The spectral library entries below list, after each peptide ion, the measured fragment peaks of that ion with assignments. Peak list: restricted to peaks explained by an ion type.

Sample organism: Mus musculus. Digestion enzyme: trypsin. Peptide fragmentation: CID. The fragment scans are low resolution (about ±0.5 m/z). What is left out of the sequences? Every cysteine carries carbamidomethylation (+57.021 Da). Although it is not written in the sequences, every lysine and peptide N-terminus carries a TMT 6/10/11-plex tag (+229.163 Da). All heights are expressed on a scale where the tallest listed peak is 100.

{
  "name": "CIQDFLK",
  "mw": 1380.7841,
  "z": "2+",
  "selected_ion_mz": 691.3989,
  "ions": [[362.1,7,"a1"],[376.3,29,"y1 or y4 2+"],[390.2,15,"b1"],[475.1,5,"a2"],[489.3,12,"y2"],[503.1,13,"b2"],[631.2,10,"b3"],[636.3,100,"y3"],[682.2,18,"precursor-H2O 2+"],[746.1,84,"b4"],[747.0,14,"b4 M+1"],[751.3,11,"y4"],[752.4,5,"y4 M+1"],[879.2,18,"y5"],[893.2,13,"b5"],[992.3,18,"y6"],[1006.4,19,"b6"]]
}
Match probability: 99%

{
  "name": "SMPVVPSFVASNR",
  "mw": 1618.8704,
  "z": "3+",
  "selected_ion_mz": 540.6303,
  "ions": [[376.2,10,"y3"],[420.6,4,"b6 2+"],[439.2,100,"y8 2+"],[447.2,12,"y4"],[488.7,9,"y9 2+"],[528.8,28,"b8-H2O 2+"],[534.6,29,"precursor-H2O 3+"],[546.2,9,"y5"],[587.2,16,"b9 2+ or y11 2+"],[622.7,16,"b10 2+"],[644.3,16,"b4"],[877.4,22,"y8"]]
}
Match probability: 99%

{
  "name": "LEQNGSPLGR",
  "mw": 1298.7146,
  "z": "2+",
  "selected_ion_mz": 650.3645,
  "ions": [[442.1,11,"y4"],[472.2,29,"b2"],[586.1,15,"y6"],[600.2,8,"b3"],[641.5,100,"precursor-H2O 2+"],[700.2,10,"y7"],[714.3,9,"b4"],[771.1,6,"b5"],[828.2,27,"y8"],[840.2,9,"b6-H2O"],[858.3,49,"b6"],[957.3,33,"y9"],[1068.4,10,"b8"]]
}
Match probability: 99%